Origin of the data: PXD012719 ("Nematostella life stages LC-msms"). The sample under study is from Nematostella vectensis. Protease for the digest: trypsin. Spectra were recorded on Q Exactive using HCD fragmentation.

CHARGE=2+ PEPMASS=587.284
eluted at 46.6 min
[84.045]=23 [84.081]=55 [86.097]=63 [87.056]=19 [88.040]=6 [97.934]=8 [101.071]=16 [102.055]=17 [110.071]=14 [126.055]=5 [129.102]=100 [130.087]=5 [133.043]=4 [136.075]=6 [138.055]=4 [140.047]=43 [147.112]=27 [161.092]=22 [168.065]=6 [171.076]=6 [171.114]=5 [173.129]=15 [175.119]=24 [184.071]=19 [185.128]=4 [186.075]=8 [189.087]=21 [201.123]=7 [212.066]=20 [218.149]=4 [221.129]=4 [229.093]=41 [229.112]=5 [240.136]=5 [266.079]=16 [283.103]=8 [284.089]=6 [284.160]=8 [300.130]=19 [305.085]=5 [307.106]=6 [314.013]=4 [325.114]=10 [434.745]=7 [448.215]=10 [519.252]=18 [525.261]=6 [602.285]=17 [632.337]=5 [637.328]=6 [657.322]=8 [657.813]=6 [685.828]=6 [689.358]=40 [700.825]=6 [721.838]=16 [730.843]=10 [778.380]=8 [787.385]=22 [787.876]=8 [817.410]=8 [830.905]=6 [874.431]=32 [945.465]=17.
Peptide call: NNAGQGLAGTDR - 0.99
Intensity explained: 38%
Bond coverage: 8 of 11
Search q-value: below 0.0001
Protein: Protein DD3-3 (NEMVEDRAFT_v1g239646, A7RNS1)
Order taken from the database: G9-D11
Peak annotations:
[84.045]=23(immonium Q-17) [84.081]=55(none) [86.097]=63(immonium L/I) [87.056]=19(a1) [88.040]=6(immonium D) [97.934]=8(none) [101.071]=16(immonium Q) [102.055]=17(none) [110.071]=14(none) [126.055]=5(none) [129.102]=100(none) [130.087]=5(none) [133.043]=4(none) [136.075]=6(none) [138.055]=4(none) [140.047]=43(none) [147.112]=27(none) [161.092]=22(none) [168.065]=6(none) [171.076]=6(none) [171.114]=5(none) [173.129]=15(none) [175.119]=24(y1) [184.071]=19(none) [185.128]=4(none) [186.075]=8(none) [189.087]=21(none) [201.123]=7(none) [212.066]=20(b2-17) [218.149]=4(none) [221.129]=4(none) [229.093]=41(b2) [229.112]=5(none) [240.136]=5(none) [266.079]=16(none) [283.103]=8(b3-17) [284.089]=6(none) [284.160]=8(none) [300.130]=19(b3) [305.085]=5(none) [307.106]=6(none) [314.013]=4(none) [325.114]=10(none) [434.745]=7(none) [448.215]=10(y4) [519.252]=18(y5) [525.261]=6(none) [602.285]=17(none) [632.337]=5(y6) [637.328]=6(none) [657.322]=8(none) [657.813]=6(none) [685.828]=6(none) [689.358]=40(y7) [700.825]=6(none) [721.838]=16(none) [730.843]=10(none) [778.380]=8(none) [787.385]=22(none) [787.876]=8(none) [817.410]=8(y8) [830.905]=6(none) [874.431]=32(y9) [945.465]=17(y10).